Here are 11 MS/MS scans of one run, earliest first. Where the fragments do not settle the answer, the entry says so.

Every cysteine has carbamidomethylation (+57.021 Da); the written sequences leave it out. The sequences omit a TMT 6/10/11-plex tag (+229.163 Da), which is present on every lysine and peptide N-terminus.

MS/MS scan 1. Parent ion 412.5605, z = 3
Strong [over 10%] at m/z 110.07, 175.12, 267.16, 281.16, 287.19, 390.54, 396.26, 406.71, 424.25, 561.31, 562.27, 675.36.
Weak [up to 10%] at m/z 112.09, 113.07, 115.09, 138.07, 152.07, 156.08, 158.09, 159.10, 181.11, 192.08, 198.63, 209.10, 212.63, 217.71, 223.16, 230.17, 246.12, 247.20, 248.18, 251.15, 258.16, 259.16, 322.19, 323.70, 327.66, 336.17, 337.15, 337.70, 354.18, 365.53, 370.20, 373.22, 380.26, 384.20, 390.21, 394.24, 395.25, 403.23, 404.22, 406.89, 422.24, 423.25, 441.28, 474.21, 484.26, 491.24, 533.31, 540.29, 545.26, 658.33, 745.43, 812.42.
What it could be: not identified
Measured neutral mass: 1234.660 Da

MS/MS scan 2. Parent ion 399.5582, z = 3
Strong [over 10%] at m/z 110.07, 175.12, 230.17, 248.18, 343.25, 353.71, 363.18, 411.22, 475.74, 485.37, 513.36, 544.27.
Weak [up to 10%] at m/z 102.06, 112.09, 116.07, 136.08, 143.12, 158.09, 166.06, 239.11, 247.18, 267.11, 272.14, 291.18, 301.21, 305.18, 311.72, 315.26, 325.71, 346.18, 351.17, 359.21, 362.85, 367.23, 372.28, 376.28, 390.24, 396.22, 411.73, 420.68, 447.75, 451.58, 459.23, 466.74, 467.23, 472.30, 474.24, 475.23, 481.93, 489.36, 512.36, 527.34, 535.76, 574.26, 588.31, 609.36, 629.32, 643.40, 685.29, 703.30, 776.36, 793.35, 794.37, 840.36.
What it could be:
* ELHIQ(deam)GNR - fairly high
Precursor error: +1.3 ppm; Share of listed intensity explained: 36%; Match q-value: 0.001; Measured neutral mass: 1195.653 Da
What each peak is: imm H 110.07; y1 175.12; cleaved tag 230.17; y7-NH3^2 411.22; y4 475.23; b2 472.30; imm R-NH3 112.09; y5 588.31; y1-NH3 158.09; b1 359.21; b3 609.36; y3 346.18; b3^2 305.18; imm E 102.06; y2-NH3 272.14

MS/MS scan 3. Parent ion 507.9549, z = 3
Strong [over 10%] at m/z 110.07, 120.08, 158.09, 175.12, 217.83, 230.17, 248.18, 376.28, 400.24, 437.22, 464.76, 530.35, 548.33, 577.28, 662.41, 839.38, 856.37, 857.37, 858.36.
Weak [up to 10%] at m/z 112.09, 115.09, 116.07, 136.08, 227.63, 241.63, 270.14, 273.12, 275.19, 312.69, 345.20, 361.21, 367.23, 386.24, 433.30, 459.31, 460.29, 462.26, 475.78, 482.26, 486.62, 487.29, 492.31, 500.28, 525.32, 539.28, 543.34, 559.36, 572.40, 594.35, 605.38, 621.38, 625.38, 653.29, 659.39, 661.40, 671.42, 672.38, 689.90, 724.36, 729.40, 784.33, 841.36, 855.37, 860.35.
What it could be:
* YVLGHEAM(ox)K - medium
Measured neutral mass: 1520.843 Da
What each peak is: imm H 110.07; cleaved tag 230.17; b4 662.41; y1 376.28; y3-CH4SO 530.35; b6^2 464.76; b5^2 400.24; y4-CH4SO 659.39; y2-CH4SO 459.31; parent-CH4SO^3 486.62; y3 594.35; b3 605.38; b2 492.31; b7^2 500.28; imm Y 136.08

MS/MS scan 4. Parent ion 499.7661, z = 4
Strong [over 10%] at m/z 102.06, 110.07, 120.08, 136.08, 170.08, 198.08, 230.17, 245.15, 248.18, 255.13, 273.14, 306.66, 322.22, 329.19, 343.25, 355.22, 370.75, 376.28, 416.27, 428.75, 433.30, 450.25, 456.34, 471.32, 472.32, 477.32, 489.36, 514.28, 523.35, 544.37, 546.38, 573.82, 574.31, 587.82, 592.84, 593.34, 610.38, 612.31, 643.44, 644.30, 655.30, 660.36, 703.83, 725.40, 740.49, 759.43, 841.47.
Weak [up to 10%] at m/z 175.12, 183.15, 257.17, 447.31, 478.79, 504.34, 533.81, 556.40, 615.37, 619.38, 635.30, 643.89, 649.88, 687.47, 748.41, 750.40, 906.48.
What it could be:
* LFEETGHEDPITK + a sodium ion in place of a proton (+21.982 Da) (site open) - fairly high
Measured neutral mass: 1995.035 Da
What each peak is: y1 376.28; y2 477.32; cleaved tag 230.17; imm H 110.07; b9^2 655.30; imm F 120.08; b1 343.25; b2-H2O 472.32; imm E 102.06; b10^2 703.83; b4 748.41; b6 906.48

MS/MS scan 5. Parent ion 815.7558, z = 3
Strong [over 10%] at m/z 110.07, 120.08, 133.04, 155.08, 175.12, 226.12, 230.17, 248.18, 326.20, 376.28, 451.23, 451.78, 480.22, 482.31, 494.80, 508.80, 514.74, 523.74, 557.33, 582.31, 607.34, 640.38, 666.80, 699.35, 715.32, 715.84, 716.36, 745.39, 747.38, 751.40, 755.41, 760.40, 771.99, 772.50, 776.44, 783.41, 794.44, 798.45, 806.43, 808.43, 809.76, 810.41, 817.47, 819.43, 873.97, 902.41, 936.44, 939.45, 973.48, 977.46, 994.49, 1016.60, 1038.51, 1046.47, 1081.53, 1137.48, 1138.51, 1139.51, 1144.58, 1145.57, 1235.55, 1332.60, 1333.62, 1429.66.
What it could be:
* KWENPPPSN(deam)AGLEDFER - high
Precursor error: +3.2 ppm; Share of listed intensity explained: 40%; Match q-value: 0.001; Measured neutral mass: 2444.246 Da
What each peak is: b4^2 508.80; b5^2 557.33; b4 1016.60; cleaved tag 230.17; y8 936.44; y13^2 715.32; y1 175.12; y11 1235.55; y12^2 666.80; b9^2 755.41; b3^2 451.78; y12 1332.60; y3 451.23; imm F 120.08; y13 1429.66; y3^2 226.12; parent-H2O^3 809.76; b11^2 819.43; y10 1138.51

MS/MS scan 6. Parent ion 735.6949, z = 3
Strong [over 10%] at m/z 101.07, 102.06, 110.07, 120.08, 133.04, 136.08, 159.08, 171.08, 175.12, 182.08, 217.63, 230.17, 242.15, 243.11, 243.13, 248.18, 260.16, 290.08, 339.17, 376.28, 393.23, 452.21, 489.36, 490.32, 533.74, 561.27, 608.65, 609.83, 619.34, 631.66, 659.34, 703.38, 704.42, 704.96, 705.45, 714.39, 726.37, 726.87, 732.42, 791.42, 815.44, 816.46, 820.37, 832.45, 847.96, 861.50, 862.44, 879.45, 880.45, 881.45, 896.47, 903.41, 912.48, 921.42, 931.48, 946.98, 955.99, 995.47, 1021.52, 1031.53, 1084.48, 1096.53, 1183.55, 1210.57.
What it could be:
* MEDSQTYVCELENK with an M+1 precursor - high
Share of listed intensity explained: 29%; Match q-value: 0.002; Measured neutral mass: 2204.063 Da (M+1 peak)
What each peak is: cleaved tag 230.17; y1 376.28; imm Y 136.08; y2 490.32; b6 921.42; b7 1084.48; imm Q 101.07; b6-H2O 903.41; y6 1021.52; imm E 102.06; imm C(cam) 133.04; y5 861.50; b5 820.37; b8 1183.55

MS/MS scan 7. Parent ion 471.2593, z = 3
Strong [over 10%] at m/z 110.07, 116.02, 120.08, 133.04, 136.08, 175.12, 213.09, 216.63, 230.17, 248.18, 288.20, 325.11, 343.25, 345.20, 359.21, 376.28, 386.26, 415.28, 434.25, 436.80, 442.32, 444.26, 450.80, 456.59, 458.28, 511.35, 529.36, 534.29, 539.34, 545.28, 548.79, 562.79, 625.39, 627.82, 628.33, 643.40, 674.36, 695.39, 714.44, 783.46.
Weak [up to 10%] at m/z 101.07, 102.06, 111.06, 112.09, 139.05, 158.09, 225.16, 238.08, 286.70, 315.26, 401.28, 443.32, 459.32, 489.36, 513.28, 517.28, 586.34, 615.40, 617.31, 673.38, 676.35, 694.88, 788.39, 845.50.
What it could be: no confident match
Measured neutral mass: 1410.756 Da

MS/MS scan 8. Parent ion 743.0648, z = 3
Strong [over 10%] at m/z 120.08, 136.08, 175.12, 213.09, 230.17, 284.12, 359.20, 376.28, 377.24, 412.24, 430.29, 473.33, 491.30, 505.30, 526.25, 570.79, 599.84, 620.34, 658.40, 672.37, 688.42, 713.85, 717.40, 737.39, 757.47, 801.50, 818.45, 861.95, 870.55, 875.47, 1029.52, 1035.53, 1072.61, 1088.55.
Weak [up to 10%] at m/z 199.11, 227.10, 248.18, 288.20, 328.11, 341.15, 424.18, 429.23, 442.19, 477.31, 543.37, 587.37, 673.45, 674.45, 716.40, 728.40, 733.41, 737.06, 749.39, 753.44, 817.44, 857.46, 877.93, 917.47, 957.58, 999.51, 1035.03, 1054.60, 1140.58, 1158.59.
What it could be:
* FQPQSPDFLDITNPK, carrying a sodium ion in place of a proton (+21.982 Da) at an undetermined site - fairly high
Measured neutral mass: 2226.173 Da
What each peak is: cleaved tag 230.17; y1 376.28; y2 473.33; b2 505.30; y13^2 861.95; y8^2 599.84; imm F 120.08; parent-NH3^3 737.39; b1 377.24; y4 688.42; b7 1029.52; y5 801.50; y3 587.37; y14-NH3^2 917.47; b5 817.44; b8-H2O 1158.59; parent-H2O^3 737.06; y11^2 749.39

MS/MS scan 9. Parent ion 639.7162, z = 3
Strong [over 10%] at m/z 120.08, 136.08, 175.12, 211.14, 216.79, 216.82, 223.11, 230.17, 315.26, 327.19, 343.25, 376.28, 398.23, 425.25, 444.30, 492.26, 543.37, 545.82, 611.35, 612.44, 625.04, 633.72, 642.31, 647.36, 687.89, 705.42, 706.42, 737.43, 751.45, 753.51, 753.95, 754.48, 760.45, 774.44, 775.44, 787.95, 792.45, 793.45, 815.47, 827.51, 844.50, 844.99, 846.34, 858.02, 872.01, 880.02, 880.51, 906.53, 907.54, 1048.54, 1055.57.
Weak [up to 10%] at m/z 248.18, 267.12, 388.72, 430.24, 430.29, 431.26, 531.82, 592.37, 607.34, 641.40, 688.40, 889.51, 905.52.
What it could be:
* ITVPLVSEVQIAQLR + a sodium ion in place of a proton (+21.982 Da) (site open) - low
Measured neutral mass: 1916.127 Da
What each peak is: y1 175.12; cleaved tag 230.17; y14^2 787.95; b3 543.37; b1 343.25; b5 753.51; parent-H2O^3 633.72; y7 827.51; a1 315.26; b2 444.30; y9-NH3 1048.54; y12^2 687.89; y13^2 737.43

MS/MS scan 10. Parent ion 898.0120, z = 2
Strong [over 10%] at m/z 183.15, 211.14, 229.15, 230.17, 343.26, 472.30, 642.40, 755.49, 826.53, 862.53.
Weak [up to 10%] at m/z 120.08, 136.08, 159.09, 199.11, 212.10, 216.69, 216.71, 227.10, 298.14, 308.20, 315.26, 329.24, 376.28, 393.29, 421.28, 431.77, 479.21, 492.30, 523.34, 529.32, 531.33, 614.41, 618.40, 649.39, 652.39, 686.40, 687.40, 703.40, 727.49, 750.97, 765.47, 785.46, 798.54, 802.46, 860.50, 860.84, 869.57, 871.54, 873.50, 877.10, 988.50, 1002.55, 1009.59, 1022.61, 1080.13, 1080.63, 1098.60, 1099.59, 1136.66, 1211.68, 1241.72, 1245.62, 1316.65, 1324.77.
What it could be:
* TISPQNIDILQNPL - medium
Measured neutral mass: 1794.009 Da
What each peak is: y2-H2O 211.14; y2 229.15; cleaved tag 230.17; b8 1098.60; b3 531.33; b9 1211.68; b10 1324.77

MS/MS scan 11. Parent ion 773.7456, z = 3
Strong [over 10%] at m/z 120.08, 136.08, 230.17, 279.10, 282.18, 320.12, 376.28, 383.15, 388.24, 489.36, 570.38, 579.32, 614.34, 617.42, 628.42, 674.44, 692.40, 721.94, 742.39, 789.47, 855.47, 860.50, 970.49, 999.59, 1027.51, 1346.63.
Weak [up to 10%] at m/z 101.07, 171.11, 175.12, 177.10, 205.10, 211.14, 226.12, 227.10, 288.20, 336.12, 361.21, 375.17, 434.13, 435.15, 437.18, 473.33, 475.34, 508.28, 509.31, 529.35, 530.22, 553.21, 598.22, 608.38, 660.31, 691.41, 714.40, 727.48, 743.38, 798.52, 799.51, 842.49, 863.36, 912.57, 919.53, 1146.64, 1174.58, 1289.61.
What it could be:
* MFAIYDGFDGLAN(deam)GQIK - high
Precursor error: +5.5 ppm; Share of listed intensity explained: 67%; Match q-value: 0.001; Measured neutral mass: 2318.215 Da
What each peak is: y1 376.28; b4 692.40; imm F 120.08; y2 489.36; y5 789.47; y6 860.50; y4 674.44; b7 1027.51; b3 579.32; b10 1346.63; b6 970.49; b5 855.47; cleaved tag 230.17; imm Y 136.08; internal DGF 320.12; internal YD 279.10; y3 617.42; b9 1289.61; internal DGFD 435.15; internal YDG 336.12; b2 508.28; internal GL 171.11; imm Q 101.07; b8 1174.58; internal GF-CO 177.10; b1 361.21; internal GF 205.10

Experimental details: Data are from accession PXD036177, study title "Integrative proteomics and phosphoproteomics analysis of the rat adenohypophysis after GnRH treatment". Sample species: Rattus norvegicus. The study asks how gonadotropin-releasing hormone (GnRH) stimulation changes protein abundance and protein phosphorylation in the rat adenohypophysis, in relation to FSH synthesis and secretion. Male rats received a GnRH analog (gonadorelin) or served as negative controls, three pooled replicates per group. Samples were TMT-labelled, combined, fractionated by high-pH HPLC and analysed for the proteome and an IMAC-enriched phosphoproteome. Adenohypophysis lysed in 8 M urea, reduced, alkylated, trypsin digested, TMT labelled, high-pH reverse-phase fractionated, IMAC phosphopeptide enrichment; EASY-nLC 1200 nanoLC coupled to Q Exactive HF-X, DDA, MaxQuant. Peptides were produced with trypsin as the protease. Dissociation method: HCD.